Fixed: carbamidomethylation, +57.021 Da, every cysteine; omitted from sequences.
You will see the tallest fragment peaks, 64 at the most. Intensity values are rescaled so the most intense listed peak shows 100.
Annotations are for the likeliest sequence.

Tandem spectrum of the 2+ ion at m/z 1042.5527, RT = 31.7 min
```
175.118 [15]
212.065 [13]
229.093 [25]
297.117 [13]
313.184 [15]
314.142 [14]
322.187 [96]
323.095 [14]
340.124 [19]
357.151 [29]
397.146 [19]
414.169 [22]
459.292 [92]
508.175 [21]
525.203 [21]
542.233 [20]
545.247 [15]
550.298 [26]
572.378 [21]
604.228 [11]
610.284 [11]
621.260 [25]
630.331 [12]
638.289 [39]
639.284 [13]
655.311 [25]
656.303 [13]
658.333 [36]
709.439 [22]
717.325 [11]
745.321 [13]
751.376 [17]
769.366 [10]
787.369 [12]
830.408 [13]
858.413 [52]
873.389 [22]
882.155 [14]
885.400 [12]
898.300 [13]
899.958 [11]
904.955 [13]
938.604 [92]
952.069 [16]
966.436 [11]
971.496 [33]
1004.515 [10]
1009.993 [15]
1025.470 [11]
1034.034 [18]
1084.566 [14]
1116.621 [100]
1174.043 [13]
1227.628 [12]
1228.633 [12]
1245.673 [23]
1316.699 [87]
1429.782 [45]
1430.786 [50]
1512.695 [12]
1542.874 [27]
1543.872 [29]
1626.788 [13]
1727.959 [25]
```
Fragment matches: 212.07 [b2-17], 229.09 [b2], 340.12 [b3-17], 357.15 [b3], 397.15 [b4-17], 414.17 [b4], 459.29 [y4], 525.20 [b5-17], 542.23 [b5], 545.25 [int(PFYH)], 550.30 [y9-17(2+)], 572.38 [y5], 638.29 [b6-17], 655.31 [b6], 658.33 [int(PFYHL)], 709.44 [y6], 751.38 [b7-17], 1034.03 [precursor-17(2+)], 1116.62 [y9], 1228.63 [y10-17], 1245.67 [y10], 1316.70 [y11], 1429.78 [y12], 1430.79 [y12 M+1], 1542.87 [y13], 1543.87 [y13 M+1], 1727.96 [y15]
Match: NNQGQLIAEPFYHLPSKK
How sure: 99%
Mods: none
Elemental formula: C95H146N26O27
Organism: Homo sapiens
Observed mass: 2083.091 Da

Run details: Biological source: Homo sapiens. Experimental condition: strain: HEK293T; material: cells; treatment: paclitaxel (mitotic arrest); time: mitosis; medium: DMEM with 10% fetal bovine serum; extract: anti-FLAG immunoprecipitation, in-gel digest. Protein cleavage by trypsin. The spectra come from Q Exactive HF, and fragmentation was by HCD.